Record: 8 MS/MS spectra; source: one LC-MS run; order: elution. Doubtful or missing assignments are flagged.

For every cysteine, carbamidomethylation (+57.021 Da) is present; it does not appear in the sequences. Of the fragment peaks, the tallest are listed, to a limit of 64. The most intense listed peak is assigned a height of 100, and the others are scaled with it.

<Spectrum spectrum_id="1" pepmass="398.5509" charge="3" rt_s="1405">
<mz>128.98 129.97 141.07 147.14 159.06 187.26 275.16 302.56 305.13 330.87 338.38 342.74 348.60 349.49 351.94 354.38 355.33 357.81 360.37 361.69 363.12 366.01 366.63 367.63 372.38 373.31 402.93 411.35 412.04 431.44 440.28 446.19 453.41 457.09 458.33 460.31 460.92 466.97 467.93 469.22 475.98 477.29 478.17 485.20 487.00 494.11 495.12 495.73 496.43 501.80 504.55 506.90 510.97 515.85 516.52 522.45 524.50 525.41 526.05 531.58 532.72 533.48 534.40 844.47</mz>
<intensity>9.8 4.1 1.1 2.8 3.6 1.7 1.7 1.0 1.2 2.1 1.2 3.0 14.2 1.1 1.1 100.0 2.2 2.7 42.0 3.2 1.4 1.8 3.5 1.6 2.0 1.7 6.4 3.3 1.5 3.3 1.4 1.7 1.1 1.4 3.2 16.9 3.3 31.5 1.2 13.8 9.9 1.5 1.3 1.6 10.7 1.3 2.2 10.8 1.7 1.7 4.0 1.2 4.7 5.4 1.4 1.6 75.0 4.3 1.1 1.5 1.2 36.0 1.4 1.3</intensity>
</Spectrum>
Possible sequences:
1) DAGYRRAEKK, probability 99%
Share of listed intensity explained: 64%; Backbone bonds with an ion: 4 of 9; Residues the ladder does not order: D1-A2, Y4-E8
Peak annotations: y1-18 at 128.98, y1 at 147.14, a2 at 159.06, y9-18^3 at 354.38, b6^2 or y9^3 at 360.37, y4-17 at 458.33, b8^2 at 460.31, y7-18^2 at 466.97, y7^2 at 475.98, y8-18^2 or y8-17^2 at 495.73, y8^2 at 504.55, b9^2 at 524.50

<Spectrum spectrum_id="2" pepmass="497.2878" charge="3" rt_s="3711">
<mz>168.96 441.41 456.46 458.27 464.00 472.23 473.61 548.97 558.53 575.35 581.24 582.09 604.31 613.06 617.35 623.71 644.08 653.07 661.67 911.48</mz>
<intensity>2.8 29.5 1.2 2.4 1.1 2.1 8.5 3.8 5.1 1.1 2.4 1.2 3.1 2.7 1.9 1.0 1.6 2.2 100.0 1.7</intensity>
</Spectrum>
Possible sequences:
1) APPQGKPENVLRLA, probability 90%
Share of listed intensity explained: 86%; Backbone bonds with an ion: 6 of 13; Protein's organism: Schizosaccharomyces pombe; Residues the ladder does not order: G5-K6, P7-V10, L11-A14
Peak annotations: b2 at 168.96, y12^3 at 441.41, y4 at 472.23, y13^3 at 473.61, y10^2 at 548.97, y11^2 at 613.06, y12^2 at 661.67, y8 at 911.48

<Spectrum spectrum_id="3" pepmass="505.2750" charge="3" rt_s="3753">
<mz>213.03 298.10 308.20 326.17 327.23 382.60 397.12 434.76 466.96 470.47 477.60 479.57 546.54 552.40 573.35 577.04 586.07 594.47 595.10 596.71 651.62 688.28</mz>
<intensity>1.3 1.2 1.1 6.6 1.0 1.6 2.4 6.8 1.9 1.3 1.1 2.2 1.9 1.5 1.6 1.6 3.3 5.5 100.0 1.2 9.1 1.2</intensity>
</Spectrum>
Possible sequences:
1) DPIPEGTIIKKESS, probability 90%
Share of listed intensity explained: 81%; Backbone bonds with an ion: 2 of 13; Protein's organism: Schizosaccharomyces pombe; Residues the ladder does not order: D1-P2, P4-S14
Peak annotations: b3 at 326.17, y11^3 at 397.12, y12^3 at 434.76, y11^2 at 595.10, y12^2 at 651.62

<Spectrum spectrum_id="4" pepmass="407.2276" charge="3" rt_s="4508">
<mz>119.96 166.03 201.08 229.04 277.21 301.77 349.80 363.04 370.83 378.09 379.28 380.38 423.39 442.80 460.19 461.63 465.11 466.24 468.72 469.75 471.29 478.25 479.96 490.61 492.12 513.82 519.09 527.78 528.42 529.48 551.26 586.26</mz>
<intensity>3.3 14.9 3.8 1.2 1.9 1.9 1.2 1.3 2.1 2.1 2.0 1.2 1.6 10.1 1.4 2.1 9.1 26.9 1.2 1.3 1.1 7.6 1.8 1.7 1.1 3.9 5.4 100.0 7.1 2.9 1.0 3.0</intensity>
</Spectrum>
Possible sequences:
1) DKKNDAIVAVF, probability 90%
Share of listed intensity explained: 60%; Backbone bonds with an ion: 3 of 10; Protein's organism: Schizosaccharomyces pombe; Residues the ladder does not order: D1-V8
Peak annotations: immonium F at 119.96, y1 at 166.03, b8^2 at 442.80, b9^2 at 478.25, b10^2 at 527.78

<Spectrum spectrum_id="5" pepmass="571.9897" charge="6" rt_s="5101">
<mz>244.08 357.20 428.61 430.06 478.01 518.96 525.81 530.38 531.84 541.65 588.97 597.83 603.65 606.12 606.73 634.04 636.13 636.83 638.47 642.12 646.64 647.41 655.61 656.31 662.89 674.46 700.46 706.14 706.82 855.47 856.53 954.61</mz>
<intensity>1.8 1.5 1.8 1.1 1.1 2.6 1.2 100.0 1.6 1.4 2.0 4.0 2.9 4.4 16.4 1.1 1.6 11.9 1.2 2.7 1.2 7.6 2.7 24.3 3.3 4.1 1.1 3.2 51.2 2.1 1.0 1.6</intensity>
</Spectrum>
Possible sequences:
1) DQIVKRELATGVPIVYHLDKDGKYVSKELI, probability 90%
Share of listed intensity explained: 41%; Backbone bonds with an ion: 5 of 29; Protein's organism: Schizosaccharomyces pombe; Residues the ladder does not order: D1-G11, P13-I14, Y16-D21, G22-I30
Peak annotations: y9^2 at 518.96, y15^3 at 603.65, b11^2 at 606.73, y16^3 at 636.83, b12^2 at 656.31, y18^3 at 706.82

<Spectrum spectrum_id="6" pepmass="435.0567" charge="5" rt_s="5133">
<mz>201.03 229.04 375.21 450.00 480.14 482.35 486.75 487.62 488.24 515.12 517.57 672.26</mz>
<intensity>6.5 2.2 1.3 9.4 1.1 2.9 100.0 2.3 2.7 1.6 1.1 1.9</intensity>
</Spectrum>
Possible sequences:
1) DLFIRITPDKENKILSIR, probability 60%
Peak annotations: a2 at 201.03, b2 at 229.04, y3 at 375.21, y8^2 at 486.75, y4 at 488.24

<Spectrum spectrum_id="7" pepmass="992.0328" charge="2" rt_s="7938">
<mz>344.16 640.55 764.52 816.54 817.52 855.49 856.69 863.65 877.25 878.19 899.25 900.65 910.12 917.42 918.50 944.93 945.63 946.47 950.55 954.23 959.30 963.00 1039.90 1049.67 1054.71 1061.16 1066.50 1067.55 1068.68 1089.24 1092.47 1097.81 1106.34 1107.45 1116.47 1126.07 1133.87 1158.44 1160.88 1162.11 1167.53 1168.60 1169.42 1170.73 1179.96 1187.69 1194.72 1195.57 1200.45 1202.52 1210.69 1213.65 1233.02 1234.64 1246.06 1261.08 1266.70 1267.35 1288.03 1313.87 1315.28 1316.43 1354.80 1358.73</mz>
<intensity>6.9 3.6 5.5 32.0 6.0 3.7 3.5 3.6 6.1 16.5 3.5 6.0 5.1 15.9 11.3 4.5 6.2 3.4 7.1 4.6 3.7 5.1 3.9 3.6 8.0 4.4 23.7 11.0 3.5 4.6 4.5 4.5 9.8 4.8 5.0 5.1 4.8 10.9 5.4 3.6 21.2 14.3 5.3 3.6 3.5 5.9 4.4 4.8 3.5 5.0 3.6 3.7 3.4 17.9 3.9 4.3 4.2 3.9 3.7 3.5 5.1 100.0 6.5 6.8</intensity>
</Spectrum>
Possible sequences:
1) DAFQKLITPNLLTSQFF, probability 90%
Share of listed intensity explained: 28%; Backbone bonds with an ion: 4 of 16; Protein's organism: Schizosaccharomyces pombe; Residues the ladder does not order: D1-I7, P9-N10, T13-F17
Peak annotations: b7 at 816.54, b7 M+1 at 817.52, y7 at 855.49, b8 at 917.42, b8 M+1 at 918.50, y9 at 1066.50, y9 M+1 at 1067.55, y10 at 1167.53, y10 M+1 at 1168.60, a11 at 1213.65, b12 at 1354.80

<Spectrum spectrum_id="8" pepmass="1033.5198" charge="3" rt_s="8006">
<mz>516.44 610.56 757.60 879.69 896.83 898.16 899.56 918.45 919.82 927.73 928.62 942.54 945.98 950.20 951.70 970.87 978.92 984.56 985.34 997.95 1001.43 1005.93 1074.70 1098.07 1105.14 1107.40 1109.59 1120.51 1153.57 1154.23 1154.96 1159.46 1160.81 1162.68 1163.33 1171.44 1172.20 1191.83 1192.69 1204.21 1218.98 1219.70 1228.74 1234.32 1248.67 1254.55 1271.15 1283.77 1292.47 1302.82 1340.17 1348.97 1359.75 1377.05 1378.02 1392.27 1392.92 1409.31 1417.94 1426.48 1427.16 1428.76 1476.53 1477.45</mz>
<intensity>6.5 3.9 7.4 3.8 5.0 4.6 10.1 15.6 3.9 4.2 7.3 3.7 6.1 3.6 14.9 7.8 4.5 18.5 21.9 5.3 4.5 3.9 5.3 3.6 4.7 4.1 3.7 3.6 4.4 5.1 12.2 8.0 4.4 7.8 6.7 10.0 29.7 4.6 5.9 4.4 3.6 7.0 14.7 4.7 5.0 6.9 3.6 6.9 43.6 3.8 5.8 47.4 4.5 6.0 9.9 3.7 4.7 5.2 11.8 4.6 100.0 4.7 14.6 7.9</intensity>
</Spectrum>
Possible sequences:
1) DTVETGIQALMSSLSTDFKSTELQIGVVE, probability 90%
Share of listed intensity explained: 45%; Backbone bonds with an ion: 9 of 28; Protein's organism: Schizosaccharomyces pombe; Residues the ladder does not order: D1-V3, E4-G6, I7-M11, S12-K19, S20-E22, L23-Q24, G26-V27
Peak annotations: y5 at 516.44, y7 at 757.60, y17-17^2 or y17-18^2 at 918.45, y10 at 1074.70, b11 at 1159.46, b22^2 at 1171.44, y23^2 at 1248.67, b24^2 at 1292.47, b25^2 at 1348.97, y26^2 at 1392.27, b27-18^2 at 1417.94, b27^2 at 1427.16, b28^2 at 1476.53

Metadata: This one is from Schizosaccharomyces pombe OY26. Recorded for this sample: strain: oy26; material: whole cell lysate; extract: in-gel digest with AspN. Proteolytic enzyme: Asp-N. Setup: LTQ Orbitrap Elite, CID. Fragment masses are of low resolution, good to about 0.5 m/z.